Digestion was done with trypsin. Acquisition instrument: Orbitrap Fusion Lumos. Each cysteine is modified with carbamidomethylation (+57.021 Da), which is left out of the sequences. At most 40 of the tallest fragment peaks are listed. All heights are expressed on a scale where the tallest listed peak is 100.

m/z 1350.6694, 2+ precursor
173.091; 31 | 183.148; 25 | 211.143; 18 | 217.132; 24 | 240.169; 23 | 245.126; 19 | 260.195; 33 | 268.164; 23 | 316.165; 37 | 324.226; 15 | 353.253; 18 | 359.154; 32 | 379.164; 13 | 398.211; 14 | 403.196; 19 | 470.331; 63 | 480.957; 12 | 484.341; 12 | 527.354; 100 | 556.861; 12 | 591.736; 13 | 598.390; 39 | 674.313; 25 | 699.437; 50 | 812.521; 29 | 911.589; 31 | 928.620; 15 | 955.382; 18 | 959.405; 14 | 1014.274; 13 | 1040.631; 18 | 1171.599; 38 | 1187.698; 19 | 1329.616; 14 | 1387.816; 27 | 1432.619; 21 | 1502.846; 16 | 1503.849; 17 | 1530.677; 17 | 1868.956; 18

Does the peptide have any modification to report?
No modification to report.

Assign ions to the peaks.
m/z 260.195: y2
m/z 470.331: y4
m/z 527.354: y5
m/z 598.390: y6
m/z 699.437: y7
m/z 812.521: y8
m/z 911.589: y9
m/z 1040.631: y10
m/z 1187.698: y11
m/z 1387.816: y13
m/z 1502.846: y14
m/z 1868.956: y17
m/z 1171.599: y22++
m/z 173.091: b2
m/z 359.154: b4
m/z 674.313: b7
m/z 183.148: internal-PI-CO
m/z 211.143: internal-PI
m/z 217.132: internal-PF-CO
m/z 245.126: internal-PF
m/z 268.164: internal-GPI
m/z 316.165: internal-PFA
m/z 324.226: internal-PII
m/z 403.196: internal-PFAS
m/z 1503.849: y14 13C

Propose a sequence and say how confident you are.
TAADPFASADNHDSLFEVLTAGPIIK
Chance of being right: 0.99

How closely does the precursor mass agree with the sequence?
-7.4 ppm, based on a calculated m/z of 1350.6794.

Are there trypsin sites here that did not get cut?
Missed sites: 0.

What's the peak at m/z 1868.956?
Peak m/z 1868.956 -> y17: the last 17 residues (DNHDSLFEVLTAGPIIK), charge 1+.

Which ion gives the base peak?
The peak at m/z 527.354 is assigned to y5, which represents the last 5 residues (GPIIK), charge 1+.